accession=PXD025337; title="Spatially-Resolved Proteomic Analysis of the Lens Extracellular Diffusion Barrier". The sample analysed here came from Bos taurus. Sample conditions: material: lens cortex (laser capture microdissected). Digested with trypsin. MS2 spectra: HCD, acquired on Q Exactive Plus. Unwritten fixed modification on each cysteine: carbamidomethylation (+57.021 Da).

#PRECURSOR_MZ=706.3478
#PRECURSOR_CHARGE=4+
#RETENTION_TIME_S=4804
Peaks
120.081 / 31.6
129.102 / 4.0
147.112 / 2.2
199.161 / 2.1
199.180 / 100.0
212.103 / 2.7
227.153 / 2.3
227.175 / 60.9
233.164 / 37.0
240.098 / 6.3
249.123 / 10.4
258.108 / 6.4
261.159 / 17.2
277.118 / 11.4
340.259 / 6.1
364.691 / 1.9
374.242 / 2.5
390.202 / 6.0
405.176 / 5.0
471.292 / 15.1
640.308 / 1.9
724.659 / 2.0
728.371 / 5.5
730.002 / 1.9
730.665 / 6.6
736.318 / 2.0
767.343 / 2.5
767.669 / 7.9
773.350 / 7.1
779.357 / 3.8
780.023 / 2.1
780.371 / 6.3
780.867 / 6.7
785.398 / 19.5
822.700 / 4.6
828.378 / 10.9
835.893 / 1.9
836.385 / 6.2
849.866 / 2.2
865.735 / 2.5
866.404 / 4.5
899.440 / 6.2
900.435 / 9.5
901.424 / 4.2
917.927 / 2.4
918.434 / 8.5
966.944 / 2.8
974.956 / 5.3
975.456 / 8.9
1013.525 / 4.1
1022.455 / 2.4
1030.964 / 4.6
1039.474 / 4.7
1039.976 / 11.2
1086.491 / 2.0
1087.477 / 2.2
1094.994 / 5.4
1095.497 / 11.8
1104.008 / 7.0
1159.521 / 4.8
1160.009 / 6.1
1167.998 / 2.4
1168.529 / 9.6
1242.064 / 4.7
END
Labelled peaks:
- 147.112: y1 +K
- 374.242: y3 +NL
- 471.292: y4 +P
- 728.371: y6 +PC
- 364.691: y6(2+)
- 785.398: y7 +G
- 900.435: y8 +N(deam)
- 1013.525: y9 +L
- 640.308: y11(2+) +HE
- 780.867: y14(2+) +GHS
- 918.434: y16(2+) +FQ
- 975.456: y17(2+) +N
- 1039.976: y18(2+) +E
- 1104.008: y19(2+) +Q
- 1168.529: y20(2+) +E
- 779.357: y20(3+)
- 1242.064: y21(2+) +F
- 828.378: y21(3+)
- 227.175: b2 +II
- 340.259: b3 +I
- 129.102: y1-H2O
- 835.893: y15-H2O(2+)
- 836.385: y15-NH3(2+)
- 966.944: y17-NH3(2+)
- 1030.964: y18-H2O(2+)
- 1094.994: y19-H2O(2+)
- 1095.497: y19-NH3(2+)
- 1159.521: y20-H2O(2+)
- 1160.009: y20-NH3(2+)
- 1039.474: b18-NH3(2+)
- 199.180: a2
- 212.103: PN internal
- 233.164: IF-CO internal
- 240.098: EQ-H2O internal
- 249.123: FE-CO internal
- 258.108: EQ internal
- 261.159: IF internal
- 277.118: FE internal
- 390.202: IFE internal
- 405.176: FEQ internal
- 120.081: imm F
Rank 1: IIIFEQENFQGHSHELN(deam)GPCPNLK
P(correct): 0.98
Calculated monoisotopic mass: 2821.3494 Da; Mass error: +4.5 ppm; Matched intensity: 85%; Neutral mass: 2821.362 Da; Residues whose order the peaks leave open: F9-Q10, G11-S13, H14-E15, P19-C20, N22-L23